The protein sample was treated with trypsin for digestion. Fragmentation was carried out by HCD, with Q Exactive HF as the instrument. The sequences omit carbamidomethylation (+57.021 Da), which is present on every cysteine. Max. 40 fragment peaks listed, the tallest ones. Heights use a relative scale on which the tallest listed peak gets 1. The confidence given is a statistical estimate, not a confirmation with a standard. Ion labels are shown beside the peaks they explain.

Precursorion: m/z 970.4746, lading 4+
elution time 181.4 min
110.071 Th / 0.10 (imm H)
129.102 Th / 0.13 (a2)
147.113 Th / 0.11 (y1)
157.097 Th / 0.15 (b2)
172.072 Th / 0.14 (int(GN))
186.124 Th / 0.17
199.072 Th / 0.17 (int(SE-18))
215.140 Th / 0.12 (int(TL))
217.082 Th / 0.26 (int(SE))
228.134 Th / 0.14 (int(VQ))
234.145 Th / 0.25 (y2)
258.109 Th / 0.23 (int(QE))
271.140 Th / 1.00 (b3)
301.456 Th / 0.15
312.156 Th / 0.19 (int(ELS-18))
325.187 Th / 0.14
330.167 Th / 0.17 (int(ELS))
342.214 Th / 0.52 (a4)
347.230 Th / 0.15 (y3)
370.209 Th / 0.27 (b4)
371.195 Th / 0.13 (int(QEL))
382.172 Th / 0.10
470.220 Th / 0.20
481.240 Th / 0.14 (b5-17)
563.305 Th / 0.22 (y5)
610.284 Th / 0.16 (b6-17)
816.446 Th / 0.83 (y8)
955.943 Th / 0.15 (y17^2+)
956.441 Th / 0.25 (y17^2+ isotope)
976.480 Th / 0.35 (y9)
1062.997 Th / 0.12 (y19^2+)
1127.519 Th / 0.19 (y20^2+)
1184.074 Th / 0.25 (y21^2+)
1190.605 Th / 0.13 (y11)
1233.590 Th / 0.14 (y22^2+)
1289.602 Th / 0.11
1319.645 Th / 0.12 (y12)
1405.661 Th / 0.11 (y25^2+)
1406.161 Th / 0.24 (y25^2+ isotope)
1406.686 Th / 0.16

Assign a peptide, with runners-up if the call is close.
VGNVQELSELSEQVLETLHDAMHETLCPGVTDISK, near certain